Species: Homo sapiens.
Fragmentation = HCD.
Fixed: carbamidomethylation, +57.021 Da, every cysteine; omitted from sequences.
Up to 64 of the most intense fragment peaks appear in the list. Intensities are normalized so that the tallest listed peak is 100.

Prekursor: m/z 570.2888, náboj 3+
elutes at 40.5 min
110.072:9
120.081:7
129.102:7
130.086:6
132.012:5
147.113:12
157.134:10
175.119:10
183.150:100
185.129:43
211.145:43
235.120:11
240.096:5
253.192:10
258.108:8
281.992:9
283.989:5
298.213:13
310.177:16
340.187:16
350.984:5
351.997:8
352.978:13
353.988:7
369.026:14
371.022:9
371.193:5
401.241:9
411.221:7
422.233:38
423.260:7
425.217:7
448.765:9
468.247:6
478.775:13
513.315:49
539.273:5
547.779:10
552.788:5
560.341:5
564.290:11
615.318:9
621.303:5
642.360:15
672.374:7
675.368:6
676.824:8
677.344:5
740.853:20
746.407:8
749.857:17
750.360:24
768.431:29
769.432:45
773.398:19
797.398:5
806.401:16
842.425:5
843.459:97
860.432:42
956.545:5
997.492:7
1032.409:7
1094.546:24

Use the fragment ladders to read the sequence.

Neutral precursor mass: 1707.845 Da, from m/z 570.2888 at charge 3+.

With water plus a proton (19.018) as the starting point, the y ladder from the C-terminus reads:
y1 175.119: +156.101 = R
y(n) 513.315: +338.196 = a stretch of undetermined residues
y(n) 642.360: +129.045 = E
y(n) 773.398: +131.038 = M
y(n) 860.432: +87.034 = S
y(n) 997.492: +137.060 = H
y(n) 1094.546: +97.054 = P
The whole peptide (MH+) lies 614.31 above the last y ion, matching a stretch of undetermined residues

Reading the b ions from the N-terminus, with a proton (1.007) as the start:
b2 211.145: +210.138 = tentatively L/I + P, order unknown
b3 340.187: +129.042 = E
b4 468.247: +128.060 = Q
b5 615.318: +147.071 = F

These steps get as far as [210.138 Da]EQFPHSME[338.196 Da]R, leaving the gaps open.

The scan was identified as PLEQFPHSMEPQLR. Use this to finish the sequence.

PL accounts for the 210.138 gap (calc. 210.137).
PQL accounts for the 338.196 gap (calc. 338.195).
The whole peptide comes to 1707.840 Da, against 1707.845 measured.

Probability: 99%
Assigned peaks: 110.072 -> imm H; 120.081 -> imm F; 175.119 -> y1; 183.150 -> a2; 211.145 -> b2; 235.120 -> int(PH); 240.096 -> int(EQ-H2O); 258.108 -> int(EQ); 340.187 -> b3; 371.193 -> int(LEQ); 425.217 -> b7(2+); 468.247 -> b4; 513.315 -> y4; 547.779 -> y9(2+); 564.290 -> prec-H2O(3+); 615.318 -> b5; 621.303 -> y10(2+); 642.360 -> y5; 676.824 -> y11-NH3(2+); 740.853 -> y12-H2O(2+); 749.857 -> y12(2+); 750.360 -> y12(2+)+i; 773.398 -> y6; 797.398 -> y13-H2O(2+); 806.401 -> y13(2+); 842.425 -> y7-H2O; 860.432 -> y7; 997.492 -> y8; 1094.546 -> y9